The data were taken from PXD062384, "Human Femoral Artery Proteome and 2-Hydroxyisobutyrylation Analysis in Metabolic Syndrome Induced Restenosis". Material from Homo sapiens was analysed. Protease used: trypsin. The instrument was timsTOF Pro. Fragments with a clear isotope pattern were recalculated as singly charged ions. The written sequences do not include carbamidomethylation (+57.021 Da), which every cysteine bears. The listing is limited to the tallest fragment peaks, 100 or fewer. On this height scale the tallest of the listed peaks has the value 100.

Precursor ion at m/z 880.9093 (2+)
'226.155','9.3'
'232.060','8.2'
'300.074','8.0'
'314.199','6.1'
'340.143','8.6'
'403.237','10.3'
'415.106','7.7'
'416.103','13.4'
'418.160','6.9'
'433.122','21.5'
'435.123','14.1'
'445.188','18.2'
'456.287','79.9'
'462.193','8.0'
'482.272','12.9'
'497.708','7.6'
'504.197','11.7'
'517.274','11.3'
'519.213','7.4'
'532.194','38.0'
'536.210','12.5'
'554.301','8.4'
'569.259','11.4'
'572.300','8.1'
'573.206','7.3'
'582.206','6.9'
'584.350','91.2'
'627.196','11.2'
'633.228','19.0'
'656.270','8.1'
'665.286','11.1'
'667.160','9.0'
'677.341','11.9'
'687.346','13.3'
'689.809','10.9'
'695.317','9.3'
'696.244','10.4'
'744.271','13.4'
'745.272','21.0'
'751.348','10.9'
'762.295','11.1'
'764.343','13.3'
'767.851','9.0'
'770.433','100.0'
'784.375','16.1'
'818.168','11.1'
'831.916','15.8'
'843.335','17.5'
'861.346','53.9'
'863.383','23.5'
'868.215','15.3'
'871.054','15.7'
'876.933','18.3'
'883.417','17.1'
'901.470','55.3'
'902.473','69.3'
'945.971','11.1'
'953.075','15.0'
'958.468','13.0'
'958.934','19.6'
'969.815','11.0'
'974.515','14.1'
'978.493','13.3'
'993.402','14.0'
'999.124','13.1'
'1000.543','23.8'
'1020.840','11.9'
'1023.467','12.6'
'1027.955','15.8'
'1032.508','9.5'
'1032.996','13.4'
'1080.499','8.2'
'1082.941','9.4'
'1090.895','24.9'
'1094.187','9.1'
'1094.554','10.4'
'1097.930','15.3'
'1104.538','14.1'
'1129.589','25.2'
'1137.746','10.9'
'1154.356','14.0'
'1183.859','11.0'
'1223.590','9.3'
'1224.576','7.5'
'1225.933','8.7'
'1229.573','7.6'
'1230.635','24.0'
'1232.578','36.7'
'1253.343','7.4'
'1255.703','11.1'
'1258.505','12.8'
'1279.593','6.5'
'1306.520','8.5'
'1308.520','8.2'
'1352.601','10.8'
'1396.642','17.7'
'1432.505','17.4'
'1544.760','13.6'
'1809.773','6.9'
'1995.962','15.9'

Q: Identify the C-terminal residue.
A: It is arginine (R).

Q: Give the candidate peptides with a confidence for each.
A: NDSDVTEVMWQPALR (high)

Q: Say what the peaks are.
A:
415.11 b4-NH3
456.29 y4
584.35 y5
744.27 b7-NH3
770.43 y6
843.34 b8-NH3
901.47 y7
1000.54 y8
1129.59 y9
1230.64 y10

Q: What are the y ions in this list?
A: y4, y5, y6, y7, y8, y9 and y10.

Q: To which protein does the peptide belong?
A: Isoform Beta of Tumor necrosis factor ligand superfamily member 13 (TNFSF13, O75888-2), residues 113 to 127.

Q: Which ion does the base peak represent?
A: You are looking at y6 at m/z 770.433, which corresponds to the last 6 residues (WQPALR), charge 1+.